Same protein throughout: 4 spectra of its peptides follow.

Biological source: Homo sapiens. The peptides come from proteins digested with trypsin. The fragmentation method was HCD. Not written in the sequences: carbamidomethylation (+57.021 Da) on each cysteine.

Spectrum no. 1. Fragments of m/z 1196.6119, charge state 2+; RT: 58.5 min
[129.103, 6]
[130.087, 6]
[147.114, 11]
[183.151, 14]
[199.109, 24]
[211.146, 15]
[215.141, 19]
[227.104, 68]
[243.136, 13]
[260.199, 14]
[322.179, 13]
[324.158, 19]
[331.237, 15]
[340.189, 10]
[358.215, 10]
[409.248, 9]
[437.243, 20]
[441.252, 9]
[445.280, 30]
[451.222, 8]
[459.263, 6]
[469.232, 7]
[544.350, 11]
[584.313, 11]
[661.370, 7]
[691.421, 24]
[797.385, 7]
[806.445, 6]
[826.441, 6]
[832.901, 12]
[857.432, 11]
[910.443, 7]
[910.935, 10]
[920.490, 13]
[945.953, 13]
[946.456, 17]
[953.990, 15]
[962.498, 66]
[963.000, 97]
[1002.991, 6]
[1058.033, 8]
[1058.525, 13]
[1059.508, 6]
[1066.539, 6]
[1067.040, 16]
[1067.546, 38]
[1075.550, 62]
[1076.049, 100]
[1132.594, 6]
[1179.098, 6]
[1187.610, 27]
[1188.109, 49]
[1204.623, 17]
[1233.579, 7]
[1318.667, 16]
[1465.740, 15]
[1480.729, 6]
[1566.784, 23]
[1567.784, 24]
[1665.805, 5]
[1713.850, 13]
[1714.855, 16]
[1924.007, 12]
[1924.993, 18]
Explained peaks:
y1+	147.114
y2+	260.199
y3+	331.237
y4+	445.280
y5+	544.350
y6+	691.421
y7+	806.445
y8+	920.490
y10+	1204.623
y11+	1318.667
y12+	1465.740
y13+	1566.784
y14+	1713.850
y14++	857.432
y16+	1924.007
y16++	962.498
y18++	1075.550
b2+	243.136
b3+	340.189
b4+	469.232
b7+	826.441
y1-H2O+	129.103
y1-NH3+	130.087
y16-NH3++	953.990
y18-H2O++	1066.539
y18-NH3++	1067.040
b3-H2O+	322.179
b4-H2O+	451.222
a2+	215.141
prec-H2O++	1187.610
prec-NH3++	1188.109
int LP-CO	183.151
int PE-CO	199.109
int LP	211.146
int PE	227.104
int PEP	324.158
int PLF	358.215
int LPEP	437.243
int PLFT	459.263
int PEPLF	584.313
y16++ 13C	963.000
y18-NH3++ 13C	1067.546
y18++ 13C	1076.049
y13+ 13C	1567.784
y14+ 13C	1714.855
Hits:
* ELPEPLFTFNHFNDFVNAIK, 0.99

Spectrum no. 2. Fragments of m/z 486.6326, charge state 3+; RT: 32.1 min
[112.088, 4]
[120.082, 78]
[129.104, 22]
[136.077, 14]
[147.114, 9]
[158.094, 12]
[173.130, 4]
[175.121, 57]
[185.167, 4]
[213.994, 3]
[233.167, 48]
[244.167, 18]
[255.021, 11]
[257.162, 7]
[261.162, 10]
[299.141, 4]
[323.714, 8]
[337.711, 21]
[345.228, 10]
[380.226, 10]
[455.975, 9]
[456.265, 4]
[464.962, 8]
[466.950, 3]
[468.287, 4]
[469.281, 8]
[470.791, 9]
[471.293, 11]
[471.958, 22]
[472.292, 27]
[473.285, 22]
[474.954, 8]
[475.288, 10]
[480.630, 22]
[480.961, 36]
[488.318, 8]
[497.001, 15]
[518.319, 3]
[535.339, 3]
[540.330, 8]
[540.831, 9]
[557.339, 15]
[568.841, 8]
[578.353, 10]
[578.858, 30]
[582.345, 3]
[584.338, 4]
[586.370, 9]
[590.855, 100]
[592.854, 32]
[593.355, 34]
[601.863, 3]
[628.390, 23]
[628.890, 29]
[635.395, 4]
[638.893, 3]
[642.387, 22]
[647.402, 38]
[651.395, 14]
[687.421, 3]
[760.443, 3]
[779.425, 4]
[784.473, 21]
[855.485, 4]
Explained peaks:
y1+	175.121
y3+	345.228
y4+	473.285
y5+	586.370
y6+	687.421
y7+	784.473
y8++	470.791
b2+	261.162
b4+	518.319
b5++	337.711
b9++	557.339
b10++	592.854
b11++	642.387
y1-NH3+	158.094
y2-NH3+	257.162
y4-NH3+	456.265
y9-NH3++	540.330
y10-NH3++	590.855
y11-NH3++	647.402
b7-NH3+	855.485
b10-NH3++	584.338
a2+	233.167
prec-H2O+++	480.630
prec-NH3+++	480.961
R-NH3 immonium	112.088
F immonium	120.082
y9-NH3++ 13C	540.831
b10++ 13C	593.355
Hits:
* FLTRRPTLQAVR, 0.99

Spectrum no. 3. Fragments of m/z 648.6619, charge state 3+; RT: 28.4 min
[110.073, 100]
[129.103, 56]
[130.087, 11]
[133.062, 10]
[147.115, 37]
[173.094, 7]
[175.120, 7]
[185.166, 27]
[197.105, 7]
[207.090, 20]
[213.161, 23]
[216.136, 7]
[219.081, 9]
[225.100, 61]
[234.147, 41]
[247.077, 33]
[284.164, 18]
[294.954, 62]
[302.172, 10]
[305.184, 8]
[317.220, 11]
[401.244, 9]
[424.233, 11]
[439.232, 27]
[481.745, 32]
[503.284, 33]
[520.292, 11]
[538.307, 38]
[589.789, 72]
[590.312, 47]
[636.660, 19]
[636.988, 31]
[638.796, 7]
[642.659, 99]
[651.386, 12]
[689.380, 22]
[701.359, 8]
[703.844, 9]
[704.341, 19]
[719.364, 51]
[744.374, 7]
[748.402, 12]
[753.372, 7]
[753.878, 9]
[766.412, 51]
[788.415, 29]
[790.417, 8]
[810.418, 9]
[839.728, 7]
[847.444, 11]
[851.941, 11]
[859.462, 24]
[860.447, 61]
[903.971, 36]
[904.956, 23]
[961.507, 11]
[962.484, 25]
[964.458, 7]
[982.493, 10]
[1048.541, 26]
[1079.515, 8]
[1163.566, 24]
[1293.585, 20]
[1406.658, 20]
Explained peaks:
y1+	147.115
y2+	234.147
y3+	305.184
y5+	503.284
y6+	590.312
y7+	719.364
y8+	847.444
y8++	424.233
y9+	962.484
y9++	481.745
y11++	589.789
y12+	1293.585
y13+	1406.658
y13++	703.844
y14++	753.372
y16++	860.447
y17++	903.971
b2+	225.100
b4+	439.232
b5+	538.307
b6+	651.386
b7+	766.412
b9+	982.493
y1-H2O+	129.103
y1-NH3+	130.087
y2-H2O+	216.136
y7-H2O+	701.359
y12-NH3++	638.796
y14-H2O++	744.374
y16-NH3++	851.941
b2-H2O+	207.090
b5-H2O+	520.292
b7-H2O+	748.402
b10-H2O+	1079.515
a2+	197.105
prec-H2O+++	642.659
int TA	173.094
int IV-CO	185.166
int IV	213.161
int STI-H2O	284.164
int STI	302.172
int STIV	401.244
H immonium	110.073
y14++ 13C	753.878
Hits:
* HSTIVLDTN(+0.98)DKESPTASK, 0.99

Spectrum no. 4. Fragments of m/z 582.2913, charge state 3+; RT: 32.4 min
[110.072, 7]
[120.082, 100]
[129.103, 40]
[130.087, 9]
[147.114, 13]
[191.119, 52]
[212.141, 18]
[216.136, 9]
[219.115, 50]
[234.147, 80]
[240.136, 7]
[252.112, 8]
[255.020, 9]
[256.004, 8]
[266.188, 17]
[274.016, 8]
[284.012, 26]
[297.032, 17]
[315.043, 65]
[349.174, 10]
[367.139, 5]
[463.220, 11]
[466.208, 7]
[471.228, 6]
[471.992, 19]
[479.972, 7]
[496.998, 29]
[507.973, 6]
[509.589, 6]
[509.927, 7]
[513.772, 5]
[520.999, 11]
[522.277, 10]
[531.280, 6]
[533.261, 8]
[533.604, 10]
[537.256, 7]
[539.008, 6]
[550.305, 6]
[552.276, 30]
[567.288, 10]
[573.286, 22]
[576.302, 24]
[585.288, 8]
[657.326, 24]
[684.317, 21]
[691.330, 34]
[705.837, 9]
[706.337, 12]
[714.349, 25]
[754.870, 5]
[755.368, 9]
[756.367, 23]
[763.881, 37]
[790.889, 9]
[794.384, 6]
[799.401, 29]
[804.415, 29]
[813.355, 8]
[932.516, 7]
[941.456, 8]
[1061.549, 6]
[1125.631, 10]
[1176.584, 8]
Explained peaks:
y1+	147.114
y2+	234.147
y3+	349.174
y4+	463.220
y5+	576.302
y6+	691.330
y7+	804.415
y8+	932.516
y9+	1061.549
y9++	531.280
y10+	1176.584
y11++	657.326
y12++	714.349
y13++	763.881
y13+++	509.589
y14++	799.401
b2+	219.115
b6+	684.317
b7+	813.355
b8+	941.456
b8++	471.228
b10++	585.288
b13++	756.367
y1-H2O+	129.103
y1-NH3+	130.087
y2-H2O+	216.136
y9-H2O++	522.277
y12-NH3++	705.837
y13-H2O++	754.870
y13-NH3++	755.368
y14-NH3++	790.889
a2+	191.119
int NH	252.112
int NHD	367.139
int VNHD	466.208
H immonium	110.072
F immonium	120.082
y13+++ 13C	509.927
y12-NH3++ 13C	706.337
Hits:
* FAVNHDEKLDLNDSK, 0.99

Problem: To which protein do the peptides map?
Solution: Rho GTPase-activating protein 12 (ARHGAP12, Q8IWW6).

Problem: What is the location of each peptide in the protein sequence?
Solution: HSTIVLDTNDKESPTASK (422-439), FLTRRPTLQAVR (633-644), FAVNHDEKLDLNDSK (705-719), ELPEPLFTFNHFNDFVNAIK (736-755).

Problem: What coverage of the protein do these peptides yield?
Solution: In residues: 65 of 846, or 8%.